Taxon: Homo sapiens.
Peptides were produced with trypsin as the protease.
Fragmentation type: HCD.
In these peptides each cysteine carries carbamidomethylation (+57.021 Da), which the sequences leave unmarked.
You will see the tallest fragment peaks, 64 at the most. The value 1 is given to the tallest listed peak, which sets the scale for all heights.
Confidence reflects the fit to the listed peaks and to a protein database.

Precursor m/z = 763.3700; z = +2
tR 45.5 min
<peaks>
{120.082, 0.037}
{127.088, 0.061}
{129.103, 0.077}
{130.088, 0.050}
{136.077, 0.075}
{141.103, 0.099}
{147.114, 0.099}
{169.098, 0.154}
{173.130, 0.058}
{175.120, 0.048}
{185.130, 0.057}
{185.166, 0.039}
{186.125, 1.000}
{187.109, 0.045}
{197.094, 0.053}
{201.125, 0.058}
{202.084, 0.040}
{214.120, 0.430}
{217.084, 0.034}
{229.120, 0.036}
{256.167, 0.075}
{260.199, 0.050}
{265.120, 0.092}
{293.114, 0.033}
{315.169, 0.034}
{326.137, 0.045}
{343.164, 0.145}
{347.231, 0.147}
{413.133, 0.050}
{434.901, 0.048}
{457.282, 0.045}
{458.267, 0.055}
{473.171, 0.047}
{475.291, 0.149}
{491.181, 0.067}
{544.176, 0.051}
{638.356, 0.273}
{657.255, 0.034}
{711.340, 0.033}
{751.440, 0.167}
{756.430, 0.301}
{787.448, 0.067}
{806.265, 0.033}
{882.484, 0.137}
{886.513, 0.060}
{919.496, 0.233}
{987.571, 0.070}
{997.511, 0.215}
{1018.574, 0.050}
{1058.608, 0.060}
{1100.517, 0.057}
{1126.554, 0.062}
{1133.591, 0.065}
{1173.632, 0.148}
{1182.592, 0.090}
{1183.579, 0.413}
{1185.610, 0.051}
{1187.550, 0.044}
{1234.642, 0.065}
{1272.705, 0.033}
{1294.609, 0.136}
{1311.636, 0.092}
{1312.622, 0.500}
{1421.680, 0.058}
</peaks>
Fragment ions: 129.103 (y1-H2O), 130.088 (y1-NH3), 136.077 (immonium Y), 147.114 (y1), 173.130 (int SL-CO), 186.125 (a2), 197.094 (b2-NH3), 201.125 (int SL), 214.120 (b2), 229.120 (int VE), 260.199 (y2), 315.169 (a3), 326.137 (b3-NH3), 343.164 (b3), 347.231 (y3), 457.282 (y4-H2O), 458.267 (y4-NH3), 475.291 (y4), 638.356 (y5), 751.440 (y6), 882.484 (y7), 997.511 (y8), 1126.554 (y9), 1183.579 (y10), 1294.609 (y11-H2O), 1312.622 (y11)
Candidate: NVEGQ[+0.9840]DMLYQSLK (high)
Calculated mass: 1524.7130 Da
Matched intensity: 62%
Cleavages seen: 11 of 12
Measured neutral mass: 1524.725 Da